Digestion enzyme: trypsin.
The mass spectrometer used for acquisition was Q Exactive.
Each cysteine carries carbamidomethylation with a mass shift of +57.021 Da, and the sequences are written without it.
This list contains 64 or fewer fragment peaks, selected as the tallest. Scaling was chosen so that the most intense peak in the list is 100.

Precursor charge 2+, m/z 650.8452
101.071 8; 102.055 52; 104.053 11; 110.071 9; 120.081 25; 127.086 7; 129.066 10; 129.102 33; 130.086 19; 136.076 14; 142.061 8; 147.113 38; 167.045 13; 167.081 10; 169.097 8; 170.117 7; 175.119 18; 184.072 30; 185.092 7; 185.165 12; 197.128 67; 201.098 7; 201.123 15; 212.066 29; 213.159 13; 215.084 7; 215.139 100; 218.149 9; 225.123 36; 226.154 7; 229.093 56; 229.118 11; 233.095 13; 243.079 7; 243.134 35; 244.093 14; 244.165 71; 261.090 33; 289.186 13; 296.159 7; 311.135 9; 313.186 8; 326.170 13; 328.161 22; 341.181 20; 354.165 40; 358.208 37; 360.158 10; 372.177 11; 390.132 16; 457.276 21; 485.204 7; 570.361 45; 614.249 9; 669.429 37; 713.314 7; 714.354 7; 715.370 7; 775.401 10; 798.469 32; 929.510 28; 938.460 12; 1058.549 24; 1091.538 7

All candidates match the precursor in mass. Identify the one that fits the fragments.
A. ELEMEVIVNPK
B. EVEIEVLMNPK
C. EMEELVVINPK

A
Matched fragment ions of the b and y series: 11 for A, 4 for B and 7 for C.

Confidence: 99%
Labelled peaks: 147.113 -> y1 | 244.165 -> y2 | 358.208 -> y3 | 457.276 -> y4 | 570.361 -> y5 | 669.429 -> y6 | 798.469 -> y7 | 929.510 -> y8 | 1058.549 -> y9 | 243.134 -> b2 | 372.177 -> b3 | 129.102 -> y1-H2O | 130.086 -> y1-NH3 | 226.154 -> y2-H2O | 341.181 -> y3-NH3 | 225.123 -> b2-H2O | 354.165 -> b3-H2O | 485.204 -> b4-H2O | 614.249 -> b5-H2O | 713.314 -> b6-H2O | 102.055 -> a1 | 215.139 -> a2 | 185.165 -> int VI-CO | 201.123 -> int EV-CO | 213.159 -> int VI | 229.118 -> int EV | 233.095 -> int EM-CO | 243.079 -> int EM-H2O | 261.090 -> int EM | 360.158 -> int MEV | 390.132 -> int EME | 104.053 -> Imm-M